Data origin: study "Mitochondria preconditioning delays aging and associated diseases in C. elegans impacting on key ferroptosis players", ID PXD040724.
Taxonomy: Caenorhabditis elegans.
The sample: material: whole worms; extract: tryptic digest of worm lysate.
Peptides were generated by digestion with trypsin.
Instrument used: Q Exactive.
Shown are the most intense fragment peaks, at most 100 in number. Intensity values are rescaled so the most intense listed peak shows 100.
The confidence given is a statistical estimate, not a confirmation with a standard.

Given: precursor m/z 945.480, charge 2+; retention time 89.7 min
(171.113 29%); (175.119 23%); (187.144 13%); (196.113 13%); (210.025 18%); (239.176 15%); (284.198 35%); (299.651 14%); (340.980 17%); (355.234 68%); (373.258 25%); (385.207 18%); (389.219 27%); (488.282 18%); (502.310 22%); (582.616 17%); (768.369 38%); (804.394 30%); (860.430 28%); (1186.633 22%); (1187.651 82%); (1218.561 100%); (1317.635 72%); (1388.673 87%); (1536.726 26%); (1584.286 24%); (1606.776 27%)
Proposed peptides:
1. AVIAFAVDNDEEKDVVR (99%)
PTMs: none
Molecular formula: C82H132N22O29
Calculated monoisotopic mass: 1888.9531 Da
Matched intensity: 66%
Backbone bonds with an ion: 9 of 16
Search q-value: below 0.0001
Taxon: Caenorhabditis elegans
Observed mass: 1888.945 Da
Order not fixed by the main ion series: A1-V2, D8-K13
Fragment ions: 171.113 -> b_2 | 175.119 -> y_1 | 284.198 -> b_3 | 355.234 -> b_4 | 373.258 -> y_3 | 389.219 -> int. AFAV | 488.282 -> y_4 | 502.310 -> b_5 | 768.369 -> y_13^2 | 860.430 -> y_15^2 | 1218.561 -> y_10 | 1317.635 -> y_11 | 1388.673 -> y_12 | 1606.776 -> y_14